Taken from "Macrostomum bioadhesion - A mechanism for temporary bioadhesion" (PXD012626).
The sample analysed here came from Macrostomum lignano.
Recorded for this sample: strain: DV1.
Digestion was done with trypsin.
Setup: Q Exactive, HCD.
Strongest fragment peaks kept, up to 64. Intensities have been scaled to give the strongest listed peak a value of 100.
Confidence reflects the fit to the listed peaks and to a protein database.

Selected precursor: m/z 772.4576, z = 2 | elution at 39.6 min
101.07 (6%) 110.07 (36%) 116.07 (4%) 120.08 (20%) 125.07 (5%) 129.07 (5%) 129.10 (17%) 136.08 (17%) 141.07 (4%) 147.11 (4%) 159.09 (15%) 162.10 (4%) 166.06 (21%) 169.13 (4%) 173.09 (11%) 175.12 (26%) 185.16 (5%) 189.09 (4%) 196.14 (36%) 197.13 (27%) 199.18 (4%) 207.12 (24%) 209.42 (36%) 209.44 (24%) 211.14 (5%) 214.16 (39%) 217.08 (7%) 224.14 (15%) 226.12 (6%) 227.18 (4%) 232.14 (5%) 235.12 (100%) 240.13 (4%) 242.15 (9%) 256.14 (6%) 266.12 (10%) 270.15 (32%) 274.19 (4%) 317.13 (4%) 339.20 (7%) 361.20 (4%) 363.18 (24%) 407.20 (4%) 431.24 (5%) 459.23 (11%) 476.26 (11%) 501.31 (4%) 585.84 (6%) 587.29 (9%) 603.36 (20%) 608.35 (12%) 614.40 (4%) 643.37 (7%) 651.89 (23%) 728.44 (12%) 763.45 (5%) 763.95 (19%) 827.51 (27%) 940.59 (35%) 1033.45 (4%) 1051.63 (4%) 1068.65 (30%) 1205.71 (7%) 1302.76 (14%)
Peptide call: QLPHQIVNLNLVR 0.99
Precursor error: +0.8 ppm | Intensity explained: 60% | Bond coverage: 10 of 12 | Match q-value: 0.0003
Fragment ions: PH internal at 235.12, a2 at 214.16, immonium H at 110.07, y8 at 940.59, y9 at 1068.65, y7 at 827.51, y1 at 175.12, PHQ internal at 363.18, PH-CO internal at 207.12, y11++ at 651.89, y10++ at 603.36, parent-NH3++ at 763.95, b2-H2O at 224.14, y11 at 1302.76, y6 at 728.44, b4-NH3 at 459.23, b4 at 476.26, HQ internal at 266.12, b2 at 242.15, b5-NH3 at 587.29, y11-NH3++ at 643.37, y10 at 1205.71, b3 at 339.20, a1 at 101.07, LP internal at 211.14, parent-H2O++ at 763.45, y2 at 274.19, y4 at 501.31, y9-NH3 at 1051.63, y5 at 614.40